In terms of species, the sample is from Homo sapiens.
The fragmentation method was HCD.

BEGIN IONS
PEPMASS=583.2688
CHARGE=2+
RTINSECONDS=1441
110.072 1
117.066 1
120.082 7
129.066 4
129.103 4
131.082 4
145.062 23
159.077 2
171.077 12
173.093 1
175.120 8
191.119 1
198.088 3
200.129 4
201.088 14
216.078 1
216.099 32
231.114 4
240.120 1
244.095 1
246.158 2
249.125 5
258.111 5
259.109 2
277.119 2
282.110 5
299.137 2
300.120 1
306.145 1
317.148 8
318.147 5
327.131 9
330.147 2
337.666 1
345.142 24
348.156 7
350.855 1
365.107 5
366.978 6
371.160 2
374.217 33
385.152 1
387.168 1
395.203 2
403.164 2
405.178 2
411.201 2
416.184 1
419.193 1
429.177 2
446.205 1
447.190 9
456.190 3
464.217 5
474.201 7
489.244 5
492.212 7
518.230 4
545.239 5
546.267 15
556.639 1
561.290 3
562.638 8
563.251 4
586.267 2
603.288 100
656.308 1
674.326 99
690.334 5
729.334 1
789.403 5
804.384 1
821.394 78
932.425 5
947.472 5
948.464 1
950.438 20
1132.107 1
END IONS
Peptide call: SGAEFAGGDGAAR
Chance of being right: 0.99
Mods: none
Chemical formula: C47H72N16O19
Explained intensity: 82%
Source protein: Long-chain fatty acid transport protein 3 (SLC27A3, Q5K4L6)
Position in protein: 144-156
Precursor neutral mass: 1164.523 Da
Residues the ladder does not order: S1-G2, G10-A11
Labelled peaks:
a2	117.066
imm F	120.082
internal GA	129.066
b2	145.062
internal AE-CO	173.093
y1	175.120
b3-H2O	198.088
internal AE	201.088
b3	216.099
internal DGA	244.095
y2	246.158
internal EF-CO	249.125
internal GAE	258.111
internal EF-H2O	259.109
internal EF	277.119
a4	317.148
b4-H2O	327.131
internal AEF-H2O	330.147
y8^2	337.666
b4	345.142
internal AEF	348.156
y4	374.217
internal GAEF	405.178
y9^2	411.201
internal AEFA	419.193
a5	464.217
b5-H2O	474.201
y5	489.244
b5	492.212
b6-H2O	545.239
y6	546.267
b6	563.251
y7-NH3	586.267
y7	603.288
y8	674.326
y9	821.394
y10-H2O	932.425
y10	950.438